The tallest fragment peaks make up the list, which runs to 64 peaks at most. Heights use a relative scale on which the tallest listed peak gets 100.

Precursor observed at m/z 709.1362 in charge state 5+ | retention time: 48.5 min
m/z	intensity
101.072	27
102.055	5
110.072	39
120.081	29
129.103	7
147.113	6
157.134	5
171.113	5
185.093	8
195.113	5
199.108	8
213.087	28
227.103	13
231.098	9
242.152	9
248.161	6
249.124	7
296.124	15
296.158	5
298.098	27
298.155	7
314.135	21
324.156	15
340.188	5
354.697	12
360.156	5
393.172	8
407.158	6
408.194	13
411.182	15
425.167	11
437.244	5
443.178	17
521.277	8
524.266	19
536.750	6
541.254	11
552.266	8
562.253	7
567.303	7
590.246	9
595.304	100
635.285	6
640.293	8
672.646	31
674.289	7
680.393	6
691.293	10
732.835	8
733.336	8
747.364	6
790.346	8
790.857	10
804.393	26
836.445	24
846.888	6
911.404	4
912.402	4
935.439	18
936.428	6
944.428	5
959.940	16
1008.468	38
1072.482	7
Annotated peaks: y1 +K 147.113; y2 +T 248.161; y3 +C(+57.02) 408.194; y4 +L 521.277; y6 +PE 747.364; y7 +G 804.393; y8 +M 935.439; y9++ +H 536.750; y13++ 732.835; y14++ +D 790.346; y15++ +L 846.888; y16++ +E 911.404; y17++ +P 959.940; y17+++ 640.293; y18++ +P 1008.468; y18+++ 672.646; b2 +HC(+57.02) 298.098; b3 +I 411.182; b4 +L 524.266; b5 +A 595.304; b5++ 298.155; b6++ +I 354.697; b7 +Q 836.445; y1-H2O 129.103; b3-H2O 393.172; int(TP-CO) 171.113; int(PD-CO) 185.093; int(PP) 195.113; int(TP) 199.108; int(PD) 213.087; int(PE) 227.103; int(TE) 231.098; int(IQ) 242.152; int(FT) 249.124; int(PDT-H2O) 296.124; int(PDT) 314.135; int(PPE) 324.156; int(PEL) 340.188; int(PPEL) 437.244; int(PDTE) 443.178; int(PPELD) 552.266; int(PDTEF) 590.246; int(PDTEFT) 691.293; Imm-Q 101.072; Imm-E 102.055; Imm-H 110.072; Imm-F 120.081; y13++ isotope 733.336
Assignment: HC(+57.02)ILAIQPDTEFTPPELDASSFHMGPELC(+57.02)TK
ID confidence: 99%
Mods: carbamidomethylation on C2 and carbamidomethylation on C29 | Theoretical neutral mass: 3540.6364 Da | Error: +2.3 ppm | Intensity explained: 87% | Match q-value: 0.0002

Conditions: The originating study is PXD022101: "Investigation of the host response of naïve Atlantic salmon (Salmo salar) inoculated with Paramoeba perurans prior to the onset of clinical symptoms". Taxonomy: Salmo salar. Naive Atlantic salmon were challenged with the amoeba Paramoeba perurans, the cause of amoebic gill disease, and gill and serum were sampled from unchallenged controls and at 2, 3, 4, 7, 9, 11 and 14 days post-inoculation (four fish per timepoint). Label-free proteomics compared each timepoint with naive controls to characterise the early host immune response. This deposit holds serum runs only. Sample details: material: blood serum. The sample was digested using trypsin. MS instrument: Q Exactive | fragmentation: HCD.